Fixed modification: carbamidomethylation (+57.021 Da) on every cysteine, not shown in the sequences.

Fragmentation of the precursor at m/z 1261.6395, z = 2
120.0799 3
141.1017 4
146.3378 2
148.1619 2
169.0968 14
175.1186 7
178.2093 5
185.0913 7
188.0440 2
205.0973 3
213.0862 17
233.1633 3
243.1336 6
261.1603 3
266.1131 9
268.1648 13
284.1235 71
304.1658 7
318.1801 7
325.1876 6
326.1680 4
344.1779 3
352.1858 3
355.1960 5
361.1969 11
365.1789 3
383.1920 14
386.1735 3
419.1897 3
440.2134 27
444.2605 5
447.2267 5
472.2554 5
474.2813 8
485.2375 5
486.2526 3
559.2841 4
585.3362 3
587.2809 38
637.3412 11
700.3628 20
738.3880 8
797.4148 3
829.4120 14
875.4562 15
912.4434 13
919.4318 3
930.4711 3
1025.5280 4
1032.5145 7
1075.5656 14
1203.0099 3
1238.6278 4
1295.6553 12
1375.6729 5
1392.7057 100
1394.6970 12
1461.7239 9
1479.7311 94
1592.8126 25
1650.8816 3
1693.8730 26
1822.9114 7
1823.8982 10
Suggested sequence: DPAVGFLETISPGYSIHTYLWR (very strong)
Bonds covered: 19 of 21
Identified fragments: 175.1186 (y1+) | 361.1969 (y2+) | 474.2813 (y3+) | 637.3412 (y4+) | 738.3880 (y5+) | 875.4562 (y6+) | 1075.5656 (y8+) | 1238.6278 (y9+) | 1295.6553 (y10+) | 1392.7057 (y11+) | 1479.7311 (y12+) | 1592.8126 (y13+) | 1693.8730 (y14+) | 1822.9114 (y15+) | 213.0862 (b2+) | 284.1235 (b3+) | 383.1920 (b4+) | 440.2134 (b5+) | 587.2809 (b6+) | 700.3628 (b7+) | 829.4120 (b8+) | 1375.6729 (y11-NH3+) | 1461.7239 (y12-H2O+) | 266.1131 (b3-H2O+) | 365.1789 (b4-H2O+) | 912.4434 (b9-H2O+) | 1025.5280 (b10-H2O+) | 185.0913 (a2+) | 355.1960 (a4+) | 559.2841 (a6+) | 141.1017 (PA-CO internal) | 169.0968 (PA internal) | 205.0973 (GF internal) | 233.1633 (FL-CO internal) | 243.1336 (LE internal) | 261.1603 (FL internal) | 268.1648 (PAV internal) | 304.1658 (VGF internal) | 318.1801 (GFL internal) | 325.1876 (PAVG internal) | 326.1680 (LET-H2O internal) | 344.1779 (LET internal) | 472.2554 (PAVGF internal) | 585.3362 (PAVGFL internal) | 120.0799 (Imm-F)

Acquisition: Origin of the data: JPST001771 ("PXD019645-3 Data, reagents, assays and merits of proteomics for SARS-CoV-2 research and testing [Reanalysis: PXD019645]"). Sample conditions: material: cells. The proteins underwent trypsin digestion. Spectra from Orbitrap Fusion Lumos.